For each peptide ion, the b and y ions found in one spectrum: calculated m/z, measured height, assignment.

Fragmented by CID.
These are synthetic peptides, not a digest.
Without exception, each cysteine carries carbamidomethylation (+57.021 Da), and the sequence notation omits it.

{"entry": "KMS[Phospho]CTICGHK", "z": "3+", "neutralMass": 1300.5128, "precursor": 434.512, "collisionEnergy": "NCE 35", "Mz": [130.5750,147.1128,251.1156,260.1427,284.1717,307.6576,341.1932,344.6133,358.1814,401.1554,427.1411,438.1967,481.1707,501.2238,509.6814,521.6959,578.2109,587.1718,614.3079,688.2194,715.3556,801.3035], "ab": [2,4,13,8,4,7,15,4,2,7,3,2,1,100,3,7,8,13,10,20,1,3], "annotation": ["b2^2","y1","y4^2","b2","y2","y5^2","y3","b5^2","y6^2","b6^2","b3","y7^2","b7^2","y4","b8^2","y8^2","b9^2","b4","y5","b5","y6","b6"]}

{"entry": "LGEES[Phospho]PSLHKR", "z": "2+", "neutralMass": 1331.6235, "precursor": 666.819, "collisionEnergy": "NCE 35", "Mz": [300.1554,303.2139,320.6981,369.2245,429.1980,440.2728,452.7237,517.2449,553.3569,581.7662,596.1964,610.2770,737.4417,780.2811,893.3652,904.4401,1030.4241,1033.4827,1158.5190], "ab": [27,25,2,13,47,100,39,24,65,29,16,41,18,4,3,63,17,6,32], "annotation": ["b3","y2","y5^2","y6^2","b4","y3","y7^2","y8^2","y4","y9^2","b5","y10^2","y6","b7","b8","y7","b9","y8","b10"]}

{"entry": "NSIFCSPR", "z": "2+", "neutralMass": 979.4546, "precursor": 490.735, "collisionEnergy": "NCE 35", "Mz": [175.1190,202.0822,272.1717,315.1663,333.6550,359.2037,390.1971,433.7131,462.2347,519.2344,622.2654,666.3028,709.2974,779.3868], "ab": [3,10,5,36,4,18,7,5,8,24,2,100,1,32], "annotation": ["y1","b2","y2","b3","y5^2","y3","y6^2","y7^2","b4","y4","b5","y5","b6","y6"]}

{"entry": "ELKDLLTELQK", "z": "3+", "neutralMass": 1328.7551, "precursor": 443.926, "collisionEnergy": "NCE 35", "Mz": [309.6765,356.7156,366.2185,388.2554,517.2980,600.8635,618.3457,712.4240], "ab": [52,15,7,15,22,4,100,4], "annotation": ["y5^2","b6^2","y6^2","y3","y4","y10^2","y5","b6"]}

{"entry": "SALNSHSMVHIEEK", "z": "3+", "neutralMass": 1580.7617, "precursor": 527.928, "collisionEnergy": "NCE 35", "Mz": [159.0764,272.1605,276.1554,328.1741,377.7083,386.2034,405.1980,443.2286,464.2213,473.2354,486.7446,518.2820,532.7507,555.2740,589.2928,598.7900,610.2944,653.8141,655.3409,697.3264,712.3536,718.3354,747.8721,754.4094,828.3669,885.4499,927.4353,972.4819], "ab": [4,3,10,5,1,1,3,2,2,2,4,14,2,15,7,18,3,45,51,2,100,16,6,5,2,1,3,3], "annotation": ["b2","b3","y2","y5^2","y6^2","b4","y3","y7^2","b9^2","b5","y8^2","y4","b10^2","y9^2","b11^2","y10^2","b6","b12^2","y5","b7","y12^2","b13^2","y13^2","y6","b8","y7","b9","y8"]}

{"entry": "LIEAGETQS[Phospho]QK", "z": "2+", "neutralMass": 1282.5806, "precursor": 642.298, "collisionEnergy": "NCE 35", "Mz": [227.1754,275.1714,336.1416,356.2180,400.6629,427.2551,442.1697,464.6922,484.2766,529.2135,570.2283,585.7556,613.3192,671.2760,714.3668,800.3186,842.4254,857.3400,928.3772,1009.4238,1057.4198,1137.4824], "ab": [55,4,2,42,2,40,36,6,13,79,27,27,62,60,16,18,22,100,75,1,71,10], "annotation": ["b2","y2","y5^2","b3","y6^2","b4","y3","y8^2","b5","y9^2","y4","y10^2","b6","y5","b7","y6","b8","y7","y8","b9","y9","b10"]}

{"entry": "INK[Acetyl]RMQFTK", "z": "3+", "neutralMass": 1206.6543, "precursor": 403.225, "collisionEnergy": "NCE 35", "Mz": [147.1128,228.1343,277.6741,343.1943,395.2289,480.7578,490.7709,523.2875,531.2817,547.7924,554.3409,654.3279], "ab": [3,7,2,1,6,1,65,3,3,100,9,1], "annotation": ["y1","b2","b4^2","b5^2","y3","b7^2","y7^2","y4","b8^2","y8^2","b4","y5"]}

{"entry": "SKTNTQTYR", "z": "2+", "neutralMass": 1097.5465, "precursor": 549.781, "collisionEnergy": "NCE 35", "Mz": [175.1190,216.1343,317.1819,338.1823,391.6932,431.2249,439.2299,442.2170,462.7247,506.2645,532.2725,567.2885,660.3311,668.3362,761.3788,782.3792,883.4268,924.4421], "ab": [8,21,6,6,2,7,9,6,6,23,27,15,3,14,4,36,100,6], "annotation": ["y1","b2","b3","y2","y6^2","b4","y3","y7^2","b8^2","y8^2","b5","y4","b6","y5","b7","y6","y7","b8"]}

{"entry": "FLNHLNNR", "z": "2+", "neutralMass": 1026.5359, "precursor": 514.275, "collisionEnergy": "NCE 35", "Mz": [175.1190,261.1598,289.1619,327.1775,375.2027,384.1990,403.2048,440.7410,516.2889,625.3456,653.3478,739.3886,767.3907,853.4315,880.4748], "ab": [6,21,7,23,48,100,52,32,1,26,73,5,77,5,2], "annotation": ["y1","b2","y2","y5^2","b3","y6^2","y3","y7^2","y4","b5","y5","b6","y6","b7","y7"]}

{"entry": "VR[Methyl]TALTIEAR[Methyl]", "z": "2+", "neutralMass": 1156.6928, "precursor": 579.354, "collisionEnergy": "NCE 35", "Mz": [189.1346,260.1717,270.1924,302.1767,371.2401,385.2502,389.2143,442.2773,449.7715,485.2900,502.2984,529.8195,555.3613,603.3461,656.4090,716.4301,769.4930,787.4672,888.5149,898.5356,969.5728], "ab": [7,61,2,4,2,2,2,2,8,2,3,3,11,6,4,6,7,8,22,100,18], "annotation": ["y1","y2","b2","y5^2","b3","b7^2","y3","b4","b8^2","b9^2","y4","y9^2","b5","y5","b6","y6","b7","y7","y8","b8","b9"]}

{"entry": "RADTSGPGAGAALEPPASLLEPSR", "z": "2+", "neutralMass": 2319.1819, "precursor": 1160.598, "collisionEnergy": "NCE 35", "Mz": [343.1725,359.2037,488.2463,531.2521,588.2736,601.3304,654.8615,676.3337,690.3801,714.4145,724.8600,742.3478,760.3786,801.4465,803.8947,813.3849,860.4366,870.4064,872.4836,895.4758,916.9787,938.9918,941.4435,969.5364,981.5000,989.5156,1012.4807,1047.0291,1066.5891,1082.5476,1125.5647,1195.6317,1254.6073,1308.7158,1379.7529,1450.7900,1507.8115,1519.7500,1578.8486,1719.8661,1732.9229,1789.9443,1832.9501,1876.9763,1961.9927,1978.0240], "ab": [6,7,1,1,2,1,1,1,2,3,2,2,1,3,2,3,3,3,3,1,3,2,2,3,2,2,4,2,100,1,11,5,84,4,4,2,5,2,3,2,6,4,3,4,20,21], "annotation": ["b3","y3","y4","b5","b6","y5","y12^2","b15^2","y13^2","y6","b16^2","b8","b17^2","y7","b18^2","b9","b19^2","b10","y8","y19^2","b20^2","y20^2","b11","y9","b21^2","y21^2","b12","y22^2","y10","y23^2","b13","y11","b14","y12","y13","y14","y15","b17","y16","b19","y18","y19","b20","y20","b21","y21"]}

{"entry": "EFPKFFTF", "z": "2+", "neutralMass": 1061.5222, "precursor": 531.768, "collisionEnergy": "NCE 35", "Mz": [166.0863,267.1339,277.1183,393.7129,414.2024,449.2289,467.2471,502.2660,561.2708,786.4185,897.4505], "ab": [8,5,3,15,1,100,2,1,2,7,5], "annotation": ["y1","y2","b2","y6^2","y3","b7^2","y7^2","b4","y4","y6","b7"]}